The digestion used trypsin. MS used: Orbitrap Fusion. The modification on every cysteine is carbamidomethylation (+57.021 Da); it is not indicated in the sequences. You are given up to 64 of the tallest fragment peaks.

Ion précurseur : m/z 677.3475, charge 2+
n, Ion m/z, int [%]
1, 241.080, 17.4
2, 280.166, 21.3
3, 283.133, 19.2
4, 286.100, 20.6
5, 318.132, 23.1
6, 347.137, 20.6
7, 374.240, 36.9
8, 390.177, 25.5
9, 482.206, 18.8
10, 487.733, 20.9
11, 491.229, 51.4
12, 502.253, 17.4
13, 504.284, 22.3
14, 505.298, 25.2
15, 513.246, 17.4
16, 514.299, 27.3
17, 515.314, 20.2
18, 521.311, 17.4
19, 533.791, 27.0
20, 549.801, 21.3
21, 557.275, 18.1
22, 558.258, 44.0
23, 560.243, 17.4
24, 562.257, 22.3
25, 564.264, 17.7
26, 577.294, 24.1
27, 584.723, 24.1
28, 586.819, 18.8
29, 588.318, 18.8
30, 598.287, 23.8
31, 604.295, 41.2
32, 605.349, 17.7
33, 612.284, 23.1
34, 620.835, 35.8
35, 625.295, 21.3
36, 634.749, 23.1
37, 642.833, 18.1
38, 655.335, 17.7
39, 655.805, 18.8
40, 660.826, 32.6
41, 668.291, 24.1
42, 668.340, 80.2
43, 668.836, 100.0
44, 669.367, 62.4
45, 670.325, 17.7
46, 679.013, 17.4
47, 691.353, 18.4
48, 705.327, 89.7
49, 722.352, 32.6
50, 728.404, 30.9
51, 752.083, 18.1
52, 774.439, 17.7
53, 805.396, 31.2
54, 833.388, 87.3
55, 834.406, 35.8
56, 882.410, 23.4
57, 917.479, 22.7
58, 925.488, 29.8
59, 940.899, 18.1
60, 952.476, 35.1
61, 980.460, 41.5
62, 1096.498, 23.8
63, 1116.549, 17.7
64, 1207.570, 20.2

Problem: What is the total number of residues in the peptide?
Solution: 11 residues in total.

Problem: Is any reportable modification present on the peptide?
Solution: No modification to report.

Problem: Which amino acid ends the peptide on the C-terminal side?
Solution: Lysine, i.e. K.

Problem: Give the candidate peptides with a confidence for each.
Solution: RTNGEFQFNLK (prob. 99%)

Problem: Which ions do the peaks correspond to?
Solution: 374.240 (y3) | 390.177 (int. QFN) | 504.284 (y4-NH3) | 521.311 (y4) | 558.258 (b5) | 604.295 (b10++) | 668.340 (parent-H2O++) | 668.836 (parent-NH3++) | 705.327 (b6) | 805.396 (a7) | 833.388 (b7) | 925.488 (y7) | 980.460 (b8) | 1207.570 (b10)

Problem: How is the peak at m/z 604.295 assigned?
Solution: m/z 604.295 is due to b10++, that is, the first 10 residues (RTNGEFQFNL), charge 2+.